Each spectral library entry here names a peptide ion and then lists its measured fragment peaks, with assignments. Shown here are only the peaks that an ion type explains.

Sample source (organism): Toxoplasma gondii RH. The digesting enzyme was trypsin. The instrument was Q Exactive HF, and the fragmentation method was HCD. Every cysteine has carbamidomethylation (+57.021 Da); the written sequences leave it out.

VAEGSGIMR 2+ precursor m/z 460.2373
72.0816 -> I=10000 (imm(V))
84.0451 -> I=569 (imm(E-H2O))
86.0973 -> I=3411 (imm(L/I))
102.0554 -> I=1160 (imm(E))
112.0876 -> I=587 (imm(R-NH3))
143.1185 -> I=4851 (a(2))
171.1134 -> I=3413 (b(2))
173.0924 -> I=750 (internal AE-CO)
175.1199 -> I=1787 (y(1))
201.0872 -> I=850 (internal AE)
289.1353 -> I=450 (y(2)-NH3)
306.1593 -> I=938 (y(2))
476.2652 -> I=708 (y(4))
563.2949 -> I=654 (y(5))
620.3209 -> I=3354 (y(6))
731.3548 -> I=644 (y(7)-H2O)
732.3375 -> I=493 (y(7)-NH3)
749.3635 -> I=3889 (y(7))
820.3994 -> I=2507 (y(8))
Confidence: very strong, 99%

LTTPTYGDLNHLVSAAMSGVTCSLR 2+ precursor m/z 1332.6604
197.1287 -> I=877 (b(2)-H2O)
199.1078 -> I=511 (internal TP)
298.1758 -> I=974 (b(3)-H2O)
365.1917 -> I=470 (internal LNH)
375.2321 -> I=807 (y(3))
534.2200 -> I=1692 (internal PTYGD)
636.3126 -> I=1826 (y(5))
792.4021 -> I=1464 (y(7))
879.4362 -> I=2720 (y(8))
908.4617 -> I=544 (y(17)++)
994.4899 -> I=668 (y(19)++)
1010.4766 -> I=2776 (y(9))
1076.0251 -> I=775 (y(20)++)
1081.5155 -> I=3887 (y(10))
1152.5499 -> I=2800 (y(11))
1166.0739 -> I=687 (y(22)-H2O++)
1166.5706 -> I=1577 (y(22)-NH3++)
1175.0782 -> I=4824 (y(22)++)
1185.5956 -> I=850 (a(11))
1195.5791 -> I=703 (b(11)-H2O)
1196.5636 -> I=464 (b(11)-NH3)
1213.5884 -> I=2452 (b(11))
1216.5770 -> I=457 (y(23)-H2O++)
1217.0923 -> I=779 (y(23)-NH3++)
1225.6018 -> I=1326 (y(23)++)
1239.5836 -> I=10000 (y(12))
1298.6830 -> I=834 (a(12))
1308.6477 -> I=472 (b(12)-H2O)
1309.6449 -> I=496 (b(12)-NH3)
1310.6376 -> I=663 (b(12)-NH3 13C)
1323.6503 -> I=1229 (precursor-H2O++)
1324.1589 -> I=2896 (precursor-NH3++)
1326.6740 -> I=2273 (b(12))
1338.6533 -> I=7593 (y(13))
1425.7312 -> I=2068 (b(13))
1451.7378 -> I=5459 (y(14))
1494.7479 -> I=502 (b(14)-H2O)
1512.7683 -> I=632 (b(14))
1583.7931 -> I=602 (b(15))
1588.7961 -> I=3711 (y(15))
1654.8286 -> I=630 (b(16))
1702.8420 -> I=2849 (y(16))
1815.9241 -> I=1628 (y(17))
1930.9635 -> I=683 (y(18))
1987.9812 -> I=2228 (y(19))
2151.0164 -> I=565 (y(20))
2252.0701 -> I=518 (y(21))
2349.1096 -> I=614 (y(22))
2350.1013 -> I=1052 (y(22) 13C)
Confidence: very strong, 99%

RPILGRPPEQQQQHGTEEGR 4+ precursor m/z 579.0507
175.1193 -> I=1290 (y(1))
232.1405 -> I=3047 (y(2))
338.7138 -> I=533 (b(6)-NH3++)
347.2310 -> I=1360 (b(6)++)
361.1855 -> I=1537 (y(3))
393.1805 -> I=1987 (y(7)++)
490.2295 -> I=1244 (y(4))
508.8049 -> I=2491 (b(9)++)
537.3553 -> I=660 (b(5))
572.8351 -> I=1849 (b(10)++)
574.5490 -> I=1486 (precursor-H2O++++)
574.7986 -> I=3184 (precursor-NH3++++)
575.0522 -> I=3311 (precursor-NH3++++ 13C)
591.2740 -> I=2218 (y(5))
630.2892 -> I=1241 (y(6)-H2O)
636.8657 -> I=3052 (b(11)++)
648.2977 -> I=10000 (y(6))
676.4290 -> I=1165 (b(6)-NH3)
692.3793 -> I=846 (b(12)-NH3++)
700.8909 -> I=3779 (b(12)++)
719.7000 -> I=834 (y(19)+++)
720.0337 -> I=1514 (y(19)+++ 13C)
764.9272 -> I=5498 (b(13)++)
765.4275 -> I=5981 (b(13)++ 13C)
785.3541 -> I=3699 (y(7))
810.8740 -> I=875 (y(14)++)
896.3828 -> I=645 (y(8)-NH3)
973.9689 -> I=879 (y(17)++)
Confidence: very strong, 99%

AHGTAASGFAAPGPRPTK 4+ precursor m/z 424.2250
120.0814 -> I=10000 (imm(F))
127.0871 -> I=667 (internal PG-CO)
129.1028 -> I=2705 (y(1)-H2O)
130.0868 -> I=1405 (y(1)-NH3)
145.0974 -> I=775 (internal TA-CO)
147.1129 -> I=1570 (y(1))
155.0819 -> I=545 (internal PG)
173.0925 -> I=598 (internal TA)
177.1024 -> I=1454 (internal GF-CO)
191.1181 -> I=826 (internal FA-CO)
195.0881 -> I=872 (internal HG)
205.0977 -> I=1329 (internal GF)
209.1033 -> I=1932 (b(2))
219.1132 -> I=1159 (internal FA)
266.1259 -> I=656 (b(3))
276.1343 -> I=1592 (internal GFA)
292.1320 -> I=621 (internal SGF)
349.1602 -> I=450 (b(4)-H2O)
367.1712 -> I=690 (b(4))
367.7231 -> I=518 (y(7)-H2O++)
376.7253 -> I=7485 (y(7)++)
408.2358 -> I=554 (internal PGPR)
412.2431 -> I=1002 (y(8)++)
420.1998 -> I=942 (b(5)-H2O)
438.2090 -> I=1907 (b(5))
447.7639 -> I=518 (y(9)++)
509.2479 -> I=1445 (b(6))
598.3660 -> I=1378 (y(5))
635.2896 -> I=609 (b(8)-H2O)
653.3005 -> I=1055 (b(8))
655.3909 -> I=2678 (y(6))
735.4199 -> I=518 (y(7)-NH3)
752.4431 -> I=5146 (y(7))
823.4774 -> I=746 (y(8))
894.5045 -> I=557 (y(9))
Confidence: very strong, 99%